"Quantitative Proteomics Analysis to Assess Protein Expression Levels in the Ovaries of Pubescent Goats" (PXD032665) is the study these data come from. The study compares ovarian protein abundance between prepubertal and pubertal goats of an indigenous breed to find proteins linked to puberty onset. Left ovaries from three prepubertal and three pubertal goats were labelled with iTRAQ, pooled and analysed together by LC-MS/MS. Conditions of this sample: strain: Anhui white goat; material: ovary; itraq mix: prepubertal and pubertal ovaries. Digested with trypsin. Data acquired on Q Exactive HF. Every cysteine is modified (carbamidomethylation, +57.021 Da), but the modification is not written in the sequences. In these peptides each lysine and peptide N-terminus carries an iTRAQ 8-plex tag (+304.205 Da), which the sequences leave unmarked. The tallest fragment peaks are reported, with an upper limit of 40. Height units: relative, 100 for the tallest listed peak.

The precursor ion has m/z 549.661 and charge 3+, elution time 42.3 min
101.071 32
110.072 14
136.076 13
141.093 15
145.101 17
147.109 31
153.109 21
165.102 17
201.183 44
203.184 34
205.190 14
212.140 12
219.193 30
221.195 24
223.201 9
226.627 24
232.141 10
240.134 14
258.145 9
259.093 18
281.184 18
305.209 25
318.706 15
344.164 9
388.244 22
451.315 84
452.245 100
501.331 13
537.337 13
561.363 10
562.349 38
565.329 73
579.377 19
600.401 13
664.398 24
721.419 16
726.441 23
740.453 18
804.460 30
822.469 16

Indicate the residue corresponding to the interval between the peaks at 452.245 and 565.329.
The distance between the peaks is 113.084, which fits the residue mass of leucine or isoleucine (L/I), 113.084.

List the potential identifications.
{"M[+15.9949]LVGTVFQK": "secure, 99%"}

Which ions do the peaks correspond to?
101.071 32 imm(Q)
110.072 14 ?
136.076 13 ?
141.093 15 ?
145.101 17 ?
147.109 31 ?
153.109 21 ?
165.102 17 ?
201.183 44 ?
203.184 34 ?
205.190 14 ?
212.140 12 ?
219.193 30 ?
221.195 24 ?
223.201 9 ?
226.627 24 ?
232.141 10 ?
240.134 14 internal VGT-H2O
258.145 9 internal VGT
259.093 18 ?
281.184 18 ?
305.209 25 intact tag
318.706 15 ?
344.164 9 ?
388.244 22 ?
451.315 84 y1
452.245 100 b1
501.331 13 b2-CH4SO
537.337 13 a2
561.363 10 y2-H2O
562.349 38 y2-NH3
565.329 73 b2
579.377 19 y2
600.401 13 b3-CH4SO
664.398 24 b3
721.419 16 b4
726.441 23 y3
740.453 18 ?
804.460 30 b5-H2O
822.469 16 b5

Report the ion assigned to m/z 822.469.
At m/z 822.469 the ion is b5, which denotes the first 5 residues (MLVGT), charge 1+.

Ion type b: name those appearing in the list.
b1, b2, b3, b4 and b5.

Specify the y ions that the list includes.
y1, y2 and y3.

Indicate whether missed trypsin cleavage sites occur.
Count: 0.